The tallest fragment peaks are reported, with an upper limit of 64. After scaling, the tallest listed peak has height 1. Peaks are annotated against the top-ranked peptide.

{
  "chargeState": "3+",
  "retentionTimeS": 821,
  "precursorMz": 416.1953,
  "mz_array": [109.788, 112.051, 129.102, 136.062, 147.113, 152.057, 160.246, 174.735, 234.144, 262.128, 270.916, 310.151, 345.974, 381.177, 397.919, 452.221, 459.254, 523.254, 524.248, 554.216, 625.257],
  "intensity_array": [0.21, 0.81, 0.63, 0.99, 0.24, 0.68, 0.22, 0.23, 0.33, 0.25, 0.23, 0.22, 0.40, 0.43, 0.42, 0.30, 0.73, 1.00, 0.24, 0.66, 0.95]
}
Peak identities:
| m/z | ion |
|---|---|
| 147.113 | y(1) +K |
| 234.144 | y(2) +S |
| 381.177 | y(3) +M(+15.99) |
| 452.221 | y(4) +A |
| 523.254 | y(5) +A |
| 262.128 | y(5)²⁺ |
| 310.151 | b(3) +ATH |
| 554.216 | b(5) +ED |
| 625.257 | b(6) +A |
| 129.102 | y(1)-H2O |
| 459.254 | y(5)-CH4SO |
Peptide: ATHEDAVAAM(+15.99)SK
Confidence in the match: 99%
Mass error: -1.5 ppm
Matched intensity: 56%
Cleavages seen: 8 of 11
From protein: Heterogeneous nuclear ribonucleoprotein H (HNRNPH1, P31943)
Observed mass: 1245.564 Da
Termini: one end was not made by the enzyme
Order taken from the database: A1-H3, E4-D5

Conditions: The sample comes from Homo sapiens. Sample conditions: material: brain; extract: sarkosyl-insoluble fraction; method: label-free LC-MS/MS, Q Exactive Plus. Digestion enzyme: trypsin. The peptide ions were fragmented by HCD.